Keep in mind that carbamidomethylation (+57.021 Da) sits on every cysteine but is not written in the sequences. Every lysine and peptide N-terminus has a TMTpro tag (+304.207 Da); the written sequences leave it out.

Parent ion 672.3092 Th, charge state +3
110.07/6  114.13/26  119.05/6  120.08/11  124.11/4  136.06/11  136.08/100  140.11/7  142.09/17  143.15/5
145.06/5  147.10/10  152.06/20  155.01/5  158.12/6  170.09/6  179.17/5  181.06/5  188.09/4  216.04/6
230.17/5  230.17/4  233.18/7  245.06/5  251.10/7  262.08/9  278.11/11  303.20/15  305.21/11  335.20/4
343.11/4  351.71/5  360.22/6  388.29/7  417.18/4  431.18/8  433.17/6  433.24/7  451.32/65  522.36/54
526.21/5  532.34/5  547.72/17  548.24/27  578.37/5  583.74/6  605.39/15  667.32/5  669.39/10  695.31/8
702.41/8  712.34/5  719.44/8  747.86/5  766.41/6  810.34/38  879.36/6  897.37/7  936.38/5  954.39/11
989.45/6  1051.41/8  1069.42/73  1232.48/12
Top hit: Y[Phospho]FDSGDYNM[Oxidation]AK
Reliability: secure, 99%
Chemical formula: C74[13C]14H130N15[15N]4O30PS
Monoisotopic mass: 2013.9040 Da
Precursor mass error: +0.9 ppm
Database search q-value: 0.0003
Measured neutral mass: 2013.906 Da
Order taken from the database: none
Fragment matches: 451.32 -> y1 +K; 522.36 -> y2 +A; 669.39 -> y3 +M[Oxidation]; 335.20 -> y3++; 548.24 -> b1 +Y[Phospho]; 695.31 -> b2 +F; 810.34 -> b3 +D; 897.37 -> b4 +S; 954.39 -> b5 +G; 1069.42 -> b6 +D; 1232.48 -> b7 +Y; 605.39 -> y3-CH4SO; 303.20 -> y3-CH4SO++; 719.44 -> y4-CH4SO; 766.41 -> y4-NH3; 879.36 -> b4-H2O; 936.38 -> b5-H2O; 1051.41 -> b6-H2O; 667.32 -> a2; 145.06 -> internal-SG; 262.08 -> internal-NM[Oxidation]; 278.11 -> internal-YN; 120.08 -> immonium F; 136.08 -> immonium Y; 216.04 -> immonium Y(ph); 305.21 -> intact tag

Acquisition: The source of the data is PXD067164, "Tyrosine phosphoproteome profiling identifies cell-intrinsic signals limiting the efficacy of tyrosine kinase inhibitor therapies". The sample originates from Homo sapiens. Sample conditions: material: cultured cancer cells; medium: RPMI-1640 with 10% FBS; extract: phosphotyrosine peptide immunoprecipitation then Fe-NTA enrichment. The protease here was trypsin. Fragment spectra were generated by HCD and measured on Orbitrap Exploris 480.